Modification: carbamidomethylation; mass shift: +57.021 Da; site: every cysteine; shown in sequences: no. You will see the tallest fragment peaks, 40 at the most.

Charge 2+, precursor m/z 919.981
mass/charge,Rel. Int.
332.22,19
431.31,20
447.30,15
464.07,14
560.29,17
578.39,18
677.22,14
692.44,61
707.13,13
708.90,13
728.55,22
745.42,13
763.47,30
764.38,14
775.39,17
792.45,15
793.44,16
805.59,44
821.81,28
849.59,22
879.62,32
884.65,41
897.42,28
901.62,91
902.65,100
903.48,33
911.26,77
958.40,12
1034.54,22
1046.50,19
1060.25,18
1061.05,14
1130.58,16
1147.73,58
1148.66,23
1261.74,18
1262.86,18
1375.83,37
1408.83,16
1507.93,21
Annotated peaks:
y3 +ANK: 332.22
y4 +V: 431.31
y6 +NF: 692.44
y7 +I: 805.59
y10 +TQI: 1147.73
y12 +NN: 1375.83
b7: 793.44
b9 +QI: 1034.54
b12 +INF: 1408.83
b13 +V: 1507.93
y8-NH3: 901.62
b4-NH3: 447.30
b5-H2O: 560.29
b7-H2O: 775.39
y5 or b5: 578.39
y11 or b11: 1261.74
parent-H2O++: 911.26
y10 isotope: 1148.66
Best candidate: (fo)-HANLNNTQIINFVANK
Reliability: leaning, 65%
Also possible: none of these (doubtful, 35%)
Neutral mass: 1837.947 Da

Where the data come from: Sample origin: Saccharomyces cerevisiae. Recorded for this sample: material: Snf2-GFP affinity purification; extract: GFP nanobody pull-down, in-gel trypsin digest. Peptides were generated by digestion with trypsin. Tandem mass spectra were obtained on Orbitrap Fusion. The fragment scans are low resolution (about ±0.5 m/z).